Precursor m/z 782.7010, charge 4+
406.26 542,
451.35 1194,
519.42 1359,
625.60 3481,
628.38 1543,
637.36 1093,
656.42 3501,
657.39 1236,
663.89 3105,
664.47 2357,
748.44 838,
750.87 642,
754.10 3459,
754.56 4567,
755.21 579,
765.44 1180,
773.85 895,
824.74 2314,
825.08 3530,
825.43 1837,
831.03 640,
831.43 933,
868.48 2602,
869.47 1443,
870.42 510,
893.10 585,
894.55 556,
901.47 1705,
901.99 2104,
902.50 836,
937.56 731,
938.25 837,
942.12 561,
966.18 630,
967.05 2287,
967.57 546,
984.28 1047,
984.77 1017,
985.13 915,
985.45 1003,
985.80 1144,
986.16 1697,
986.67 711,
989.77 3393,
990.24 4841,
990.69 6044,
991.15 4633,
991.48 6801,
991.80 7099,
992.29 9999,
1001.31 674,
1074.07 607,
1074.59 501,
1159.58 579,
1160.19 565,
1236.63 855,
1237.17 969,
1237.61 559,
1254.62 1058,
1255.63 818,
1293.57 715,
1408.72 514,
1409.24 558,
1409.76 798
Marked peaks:
  406.26 b1+
  451.35 y1+
  519.42 b2+
  637.36 y2+
  656.42 b3+
  657.39 b3+ isotope
  663.89 y8+++ or y5++
  748.44 y3-NH3+ or y11-H2O+++
  754.56 y11+++
  765.44 y3+
  825.08 y13+++
  831.43 b14+++
  868.48 b5+
  869.47 b5+ isotope
  894.55 y4+
  901.99 b11++
  937.56 y7++
  986.16 y8-H2O++
  1074.07 y10++
  1236.63 y13++ or b9-H2O+
  1254.62 b9+
  1255.63 b9+ isotope
Best candidate: [TMTpro]-TLHPDLGTDK[TMTpro]DK[TMTpro]EQWK[TMTpro] - 99%
Elemental formula: C116[13C]28H231N27[15N]8O40
Theoretical neutral mass: 3126.7820 Da
Precursor error: -2.3 ppm
Share of listed intensity explained: 30%
Backbone bonds with an ion: 11 of 15
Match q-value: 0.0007
Neutral mass: 3126.775 Da
Residues whose order the peaks leave open: P4-D5, G7-D9, K10-D11

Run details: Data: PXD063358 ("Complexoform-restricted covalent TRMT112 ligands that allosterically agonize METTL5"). Organism(s): Homo sapiens. Recorded for this sample: strain: Ramos; material: cells; extract: streptavidin enrichment of probe-labelled proteins (protein-directed ABPP); method: TMT multiplex, MS3, Orbitrap; multiplexed conditions: DMSO or competitors FWG-1A, FWG-1B, FWG-2A, FWG-2B (50 µM, 3 h) followed by alkyne probes FWG-3A, FWG-3B, FWG-4A, FWG-4B (10 µM, 1 h); fraction: 08. Peptides were generated by digestion with trypsin. The fragmentation method was CID. The fragment scans are low resolution (about ±0.5 m/z).